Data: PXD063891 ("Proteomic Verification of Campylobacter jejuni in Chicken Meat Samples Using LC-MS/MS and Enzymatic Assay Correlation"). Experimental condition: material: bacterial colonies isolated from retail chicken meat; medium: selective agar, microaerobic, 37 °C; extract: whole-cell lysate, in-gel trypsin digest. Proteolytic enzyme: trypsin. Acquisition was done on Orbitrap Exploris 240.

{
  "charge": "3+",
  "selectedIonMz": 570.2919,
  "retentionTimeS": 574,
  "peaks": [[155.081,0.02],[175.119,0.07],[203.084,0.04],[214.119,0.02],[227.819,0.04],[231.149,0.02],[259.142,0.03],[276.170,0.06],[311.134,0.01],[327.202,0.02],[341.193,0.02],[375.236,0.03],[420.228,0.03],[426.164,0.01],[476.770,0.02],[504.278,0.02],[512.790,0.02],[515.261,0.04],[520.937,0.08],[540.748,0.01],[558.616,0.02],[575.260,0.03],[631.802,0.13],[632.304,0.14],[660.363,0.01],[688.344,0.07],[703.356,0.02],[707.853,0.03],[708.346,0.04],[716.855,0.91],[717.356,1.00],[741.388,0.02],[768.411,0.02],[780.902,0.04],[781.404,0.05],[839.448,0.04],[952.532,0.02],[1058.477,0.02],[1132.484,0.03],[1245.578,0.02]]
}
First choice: EAQDELALASHQGLAR [90%]
Mods: none; Molecular formula: C71H117N23O26; Theoretical neutral mass: 1707.8540 Da; Precursor mass error: -0.1 ppm; Intensity explained: 9%; Neutral mass: 1707.854 Da
Fragment annotation: y1 = 175.119, b3-H2O = 311.134, y6++ = 341.193, y8++ = 420.228, b4-H2O = 426.164, y9++ = 476.770, y7 = 768.411, y15-H2O++ = 781.404, y8 = 839.448, y9 = 952.532